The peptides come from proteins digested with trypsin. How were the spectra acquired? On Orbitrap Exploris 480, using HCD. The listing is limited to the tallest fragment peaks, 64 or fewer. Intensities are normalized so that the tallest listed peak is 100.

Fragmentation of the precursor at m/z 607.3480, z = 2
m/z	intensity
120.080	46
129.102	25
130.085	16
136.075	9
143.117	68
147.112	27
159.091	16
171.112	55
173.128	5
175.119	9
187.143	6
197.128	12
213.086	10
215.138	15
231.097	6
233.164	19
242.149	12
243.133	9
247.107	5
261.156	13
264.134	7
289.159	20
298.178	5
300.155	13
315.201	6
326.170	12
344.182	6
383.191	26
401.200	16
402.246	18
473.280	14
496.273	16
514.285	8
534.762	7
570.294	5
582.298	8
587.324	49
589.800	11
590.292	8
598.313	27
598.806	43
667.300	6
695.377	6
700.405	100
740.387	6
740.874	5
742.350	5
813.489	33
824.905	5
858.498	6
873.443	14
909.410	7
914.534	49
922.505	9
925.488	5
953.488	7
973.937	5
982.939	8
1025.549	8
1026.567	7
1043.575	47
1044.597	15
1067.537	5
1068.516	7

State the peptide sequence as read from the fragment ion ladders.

With a charge of 2+, the precursor at m/z 607.3480 amounts to 1212.681 Da as a neutral molecule.

Beginning at water plus a proton (19.018), read the y ions from the C-terminus:
y1 175.119: +156.101 = R
y? 289.159: +114.040 = tentatively N, or G + G
y? 402.246: +113.087 = L/I
y? 473.280: +71.034 = A
y? 587.324: +114.044 = N
y? 700.405: +113.081 = L/I
y? 813.489: +113.084 = L/I
y? 914.534: +101.045 = T
y? 1043.575: +129.041 = E
From: last y ion; to: whole peptide (MH+); difference: 170.11 = perhaps A + V, or G + L/I (order unknown)

b-ion series, N-terminus onward, starting at 1.007 (a proton):
b2 171.112: +170.105 = perhaps A + V, or G + L/I (order unknown)
b3 300.155: +129.043 = E
b4 401.200: +101.045 = T
b5 514.285: +113.085 = L/I

These steps get as far as <170.105>ETLLNAL<114.040>R, leaving the gaps open. Leu and Ile weigh the same, so both are written L.

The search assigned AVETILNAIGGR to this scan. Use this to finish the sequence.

Gap 170.105 -> AV (170.106)
Gap 114.040 -> GG (114.043)
Whole peptide: calculated 1212.683 Da, measured 1212.681.

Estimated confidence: 0.99
Peak assignments: 143.117 is a2; 171.112 is b2; 175.119 is y1; 187.143 is TI-CO internal; 197.128 is TI-H2O internal; 213.086 is ET-H2O internal; 215.138 is TI internal; 231.097 is ET internal; 242.149 is AIG internal; 289.159 is y3; 300.155 is b3; 326.170 is ETI-H2O internal; 344.182 is ETI internal; 383.191 is b4-H2O; 401.200 is b4; 402.246 is y4; 473.280 is y5; 496.273 is b5-H2O; 514.285 is b5; 570.294 is y6-NH3; 587.324 is y6; 700.405 is y7; 813.489 is y8; 914.534 is y9; 1026.567 is y10-NH3; 1043.575 is y10